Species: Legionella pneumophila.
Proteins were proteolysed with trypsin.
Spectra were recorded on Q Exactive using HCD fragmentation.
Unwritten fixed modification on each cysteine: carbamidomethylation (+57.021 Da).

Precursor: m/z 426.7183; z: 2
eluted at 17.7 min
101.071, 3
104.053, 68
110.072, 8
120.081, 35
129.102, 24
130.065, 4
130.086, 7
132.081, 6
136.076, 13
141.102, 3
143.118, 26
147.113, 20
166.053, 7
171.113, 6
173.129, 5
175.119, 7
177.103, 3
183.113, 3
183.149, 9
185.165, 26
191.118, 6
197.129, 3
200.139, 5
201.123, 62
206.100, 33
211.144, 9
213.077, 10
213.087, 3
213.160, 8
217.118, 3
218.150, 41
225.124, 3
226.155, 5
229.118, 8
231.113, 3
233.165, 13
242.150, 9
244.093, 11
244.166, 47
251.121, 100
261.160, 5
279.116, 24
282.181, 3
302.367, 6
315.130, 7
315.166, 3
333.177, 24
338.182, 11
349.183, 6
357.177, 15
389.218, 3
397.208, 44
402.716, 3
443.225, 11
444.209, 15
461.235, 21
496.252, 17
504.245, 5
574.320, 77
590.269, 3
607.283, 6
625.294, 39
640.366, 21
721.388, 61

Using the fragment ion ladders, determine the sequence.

The neutral mass of the precursor (m/z 426.7183, 2+) is 851.422 Da.

Take water plus a proton (19.018) as the start and read the y series from the C-terminus:
y1 147.113: +128.095 = K
y2 218.150: +71.037 = A
y3 333.177: +115.027 = D
y4 461.235: +128.058 = Q
y5 574.320: +113.085 = L/I
y6 721.388: +147.068 = F
From the final y ion to the whole peptide (MH+): 131.04 = M

MFIQDAK, calculated mass 851.421 Da, is the peptide that was matched. These steps cannot tell L from I.

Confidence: 99%
Matched peaks: 101.07 (Imm-Q), 104.05 (Imm-M), 120.08 (Imm-F), 129.10 (y1-18), 130.09 (y1-17), 147.11 (y1), 200.14 (y2-18), 201.12 (y2-17), 218.15 (y2), 233.17 (int FI-28), 242.15 (int IQ), 244.09 (int QD), 251.12 (a2), 261.16 (int FI), 279.12 (b2), 315.13 (int QDA), 315.17 (y3-18), 333.18 (y3), 357.18 (int IQD), 389.22 (int FIQ), 443.23 (y4-18), 444.21 (y4-17), 461.24 (y4), 504.25 (int FIQD), 574.32 (y5), 721.39 (y6)